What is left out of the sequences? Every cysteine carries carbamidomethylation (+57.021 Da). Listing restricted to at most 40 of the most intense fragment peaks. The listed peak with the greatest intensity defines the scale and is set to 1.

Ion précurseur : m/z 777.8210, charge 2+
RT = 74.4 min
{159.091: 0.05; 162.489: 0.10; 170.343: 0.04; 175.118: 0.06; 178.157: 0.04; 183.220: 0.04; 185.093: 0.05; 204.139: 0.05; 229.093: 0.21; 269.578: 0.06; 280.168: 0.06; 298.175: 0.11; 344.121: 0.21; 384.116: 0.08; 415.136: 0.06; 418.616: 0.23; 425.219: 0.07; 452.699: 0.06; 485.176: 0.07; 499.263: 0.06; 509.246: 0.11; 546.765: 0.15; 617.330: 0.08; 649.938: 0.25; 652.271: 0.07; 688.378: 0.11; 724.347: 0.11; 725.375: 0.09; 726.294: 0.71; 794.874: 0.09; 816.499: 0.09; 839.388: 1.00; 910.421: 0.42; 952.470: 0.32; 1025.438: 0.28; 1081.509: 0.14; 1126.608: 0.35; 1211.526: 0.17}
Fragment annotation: 175.118: y1; 509.246: y4; 726.294: y6; 839.388: y7; 910.421: y8; 1025.438: y9; 1211.526: y10; 229.093: b2; 344.121: b3; 159.091: immonium W
Plausible peptides:
* NNDWDALGCGYNR, probability 0.99
Modified residues: only the fixed ones; Chemical formula: C64H91N21O23S; Precursor error: -2.8 ppm; Intensity explained: 52%; Source protein: Methionine adenosyltransferase 2 subunit beta (LOC113038423, A0A6P6IV61); Position in protein: 50-62

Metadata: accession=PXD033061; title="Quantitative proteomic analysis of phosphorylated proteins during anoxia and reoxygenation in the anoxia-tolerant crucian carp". Organism: Carassius carassius. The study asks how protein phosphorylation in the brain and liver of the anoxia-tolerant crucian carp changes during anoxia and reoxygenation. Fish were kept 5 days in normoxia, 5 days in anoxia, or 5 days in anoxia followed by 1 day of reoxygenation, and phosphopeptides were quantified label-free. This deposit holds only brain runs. Brain tissue lysed, acetone-precipitated, reduced, alkylated and trypsin-digested; phosphopeptides enriched on TiO2; nano-LC C18 50 cm, 180 min gradient; Q Exactive data-dependent top-10 HCD, label-free quantitation. The sample: material: brain; extract: phosphopeptides (TiO2 enrichment). The proteins had been digested by trypsin. The mass spectrometer used for acquisition was Q Exactive.